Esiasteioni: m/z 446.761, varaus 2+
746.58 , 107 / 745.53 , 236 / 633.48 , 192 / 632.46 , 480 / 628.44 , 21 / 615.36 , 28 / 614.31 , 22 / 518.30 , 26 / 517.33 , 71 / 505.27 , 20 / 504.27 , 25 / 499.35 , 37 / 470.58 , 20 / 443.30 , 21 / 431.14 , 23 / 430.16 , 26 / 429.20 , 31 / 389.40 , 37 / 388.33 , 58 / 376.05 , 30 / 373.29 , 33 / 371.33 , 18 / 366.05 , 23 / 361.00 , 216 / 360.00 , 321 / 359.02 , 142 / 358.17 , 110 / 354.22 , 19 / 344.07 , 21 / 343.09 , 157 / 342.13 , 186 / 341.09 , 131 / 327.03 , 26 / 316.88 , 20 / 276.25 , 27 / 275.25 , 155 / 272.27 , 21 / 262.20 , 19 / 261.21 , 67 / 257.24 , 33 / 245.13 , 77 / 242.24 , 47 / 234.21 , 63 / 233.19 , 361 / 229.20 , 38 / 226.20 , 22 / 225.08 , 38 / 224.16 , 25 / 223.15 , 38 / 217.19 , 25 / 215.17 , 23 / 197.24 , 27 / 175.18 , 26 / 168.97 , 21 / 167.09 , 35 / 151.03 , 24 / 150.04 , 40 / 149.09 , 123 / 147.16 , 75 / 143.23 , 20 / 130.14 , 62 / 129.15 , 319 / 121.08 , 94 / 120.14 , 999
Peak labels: 147.16 y1 +K, 275.25 y2 +K, 388.33 y3 +I, 517.33 y4 +E, 632.46 y5 +D, 745.53 y6 +L, 261.21 b2 +FL, 505.27 b4 +DE, 129.15 y1-H2O, 257.24 y2-H2O, 371.33 y3-NH3, 499.35 y4-H2O, 614.31 y5-H2O, 615.36 y5-NH3, 358.17 b3-H2O, 233.19 a2, 518.30 y4 M+1, 633.48 y5 M+1, 746.58 y6 M+1
Proposed sequence: FLDEIKK
Chance of being right: 98%
Lower-ranked matches: none in contention
PTMs: none; Theoretical neutral mass: 891.5066 Da; Intensity explained: 41%; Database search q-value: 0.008; Precursor neutral mass: 891.507 Da; Residues the ladder does not order: none

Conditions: Enzyme: trypsin. Fragmentation by HCD; spectra measured on Orbitrap Fusion. Low-resolution MS/MS; allow 0.5 m/z on fragment masses.